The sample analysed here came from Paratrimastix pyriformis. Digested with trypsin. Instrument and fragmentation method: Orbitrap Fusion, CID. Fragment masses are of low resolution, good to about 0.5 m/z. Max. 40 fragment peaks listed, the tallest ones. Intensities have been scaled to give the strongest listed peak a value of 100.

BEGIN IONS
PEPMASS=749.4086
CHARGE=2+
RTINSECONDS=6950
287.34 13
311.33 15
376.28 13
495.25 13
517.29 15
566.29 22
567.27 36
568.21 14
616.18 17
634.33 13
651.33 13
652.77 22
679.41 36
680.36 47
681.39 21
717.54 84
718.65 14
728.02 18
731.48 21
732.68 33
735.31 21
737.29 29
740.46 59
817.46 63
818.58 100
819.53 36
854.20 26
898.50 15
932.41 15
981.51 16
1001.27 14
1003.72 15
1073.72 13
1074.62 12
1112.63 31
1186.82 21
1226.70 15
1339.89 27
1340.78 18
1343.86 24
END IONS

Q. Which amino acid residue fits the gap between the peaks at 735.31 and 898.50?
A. A residue mass of 163.06, that of tyrosine (Y), matches the observed gap of 163.19.

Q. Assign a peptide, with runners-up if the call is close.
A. (tmt)-GVMAFYTNLPR (99%)

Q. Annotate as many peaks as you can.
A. 981.51 y8 | 1112.63 y9 | 287.34 b1 | 517.29 b3 | 735.31 b5 | 898.50 b6 | 1226.70 b9 | 717.54 b5-H2O | 740.46 prec-H2O^2 | 718.65 b5-H2O iso1